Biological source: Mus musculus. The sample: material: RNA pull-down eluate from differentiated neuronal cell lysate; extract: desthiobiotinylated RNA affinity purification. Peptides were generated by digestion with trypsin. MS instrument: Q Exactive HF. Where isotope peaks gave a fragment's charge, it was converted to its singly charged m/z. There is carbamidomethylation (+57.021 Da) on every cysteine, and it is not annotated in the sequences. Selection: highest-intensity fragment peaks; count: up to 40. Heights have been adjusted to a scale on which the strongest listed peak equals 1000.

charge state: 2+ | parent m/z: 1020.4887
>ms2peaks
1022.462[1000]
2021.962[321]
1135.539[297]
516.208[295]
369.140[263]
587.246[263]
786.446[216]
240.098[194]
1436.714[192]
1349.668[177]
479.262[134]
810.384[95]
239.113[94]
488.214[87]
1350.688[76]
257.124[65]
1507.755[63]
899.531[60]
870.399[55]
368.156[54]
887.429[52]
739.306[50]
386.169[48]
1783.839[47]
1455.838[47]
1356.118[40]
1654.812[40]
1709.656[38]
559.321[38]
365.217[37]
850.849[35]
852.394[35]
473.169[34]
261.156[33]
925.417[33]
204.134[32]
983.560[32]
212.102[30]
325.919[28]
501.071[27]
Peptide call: QQEFASTLLPDMEAFQGK (0.99)
PTMs: none; Calculated monoisotopic mass: 2038.9670 Da; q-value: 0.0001; Organism: Mus musculus; Measured neutral mass: 2038.963 Da
Explained peaks: y2 (204.134), b2-H2O (239.113), b2-NH3 (240.098), b2 (257.124), b3-H2O (368.156), b3-NH3 (369.140), b3 (386.169), PDME internal (473.169), y4 (479.262), b4-NH3 (516.208), b5-NH3 (587.246), y7 (810.384), b8-H2O (887.429), y8 (925.417), y9 (1022.462), y10 (1135.539), y12 (1349.668), y13 (1436.714), y14 (1507.755), y15 (1654.812), y16 (1783.839)